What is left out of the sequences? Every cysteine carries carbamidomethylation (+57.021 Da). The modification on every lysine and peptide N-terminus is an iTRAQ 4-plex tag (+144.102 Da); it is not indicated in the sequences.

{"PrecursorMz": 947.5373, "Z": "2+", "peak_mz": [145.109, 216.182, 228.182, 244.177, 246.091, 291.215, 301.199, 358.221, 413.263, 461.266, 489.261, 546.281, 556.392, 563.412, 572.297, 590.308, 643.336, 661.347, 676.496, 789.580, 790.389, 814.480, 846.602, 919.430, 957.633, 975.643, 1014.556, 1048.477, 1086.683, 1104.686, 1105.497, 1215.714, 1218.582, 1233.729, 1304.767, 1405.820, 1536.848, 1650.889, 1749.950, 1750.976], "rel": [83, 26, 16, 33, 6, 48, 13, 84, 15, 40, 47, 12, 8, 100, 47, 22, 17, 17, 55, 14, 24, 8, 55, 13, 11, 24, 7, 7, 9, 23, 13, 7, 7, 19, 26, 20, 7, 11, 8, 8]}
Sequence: VNMTAEEEGLLKK
Est. probability: 0.99
Modifications: only the fixed ones
Theoretical neutral mass: 1893.0607 Da
Precursor error: -0.3 ppm
Bonds covered: 12 of 12
From protein: L-lactate dehydrogenase C chain (Ldhc, P00342)
Organism: Mus musculus
Precursor neutral mass: 1893.060 Da
Order not fixed by the main ion series: none
Marked peaks:
563.412  y2
358.221  b2
145.109  cleaved tag
846.602  y5
676.496  y3
291.215  y1
572.297  b4-H2O
489.261  b3
461.266  a3
244.177  b1
1304.767  y9
216.182  a1
790.389  b6
975.643  y6
1104.686  y7
590.308  b4
1405.820  y10
1233.729  y8
643.336  b5-H2O
661.347  b5
789.580  y4
1105.497  b9
919.430  b7
1650.889  y12
957.633  y6-H2O
1086.683  y7-H2O
556.392  GLLK internal
1218.582  b10
1048.477  b8
1215.714  y8-H2O
1536.848  y11
246.091  NM internal

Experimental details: Species of origin: Mus musculus. Sample conditions: material: sperm; itraq mix: Cmtm4 knockout and wild type. The digesting enzyme was trypsin. Run on Q Exactive.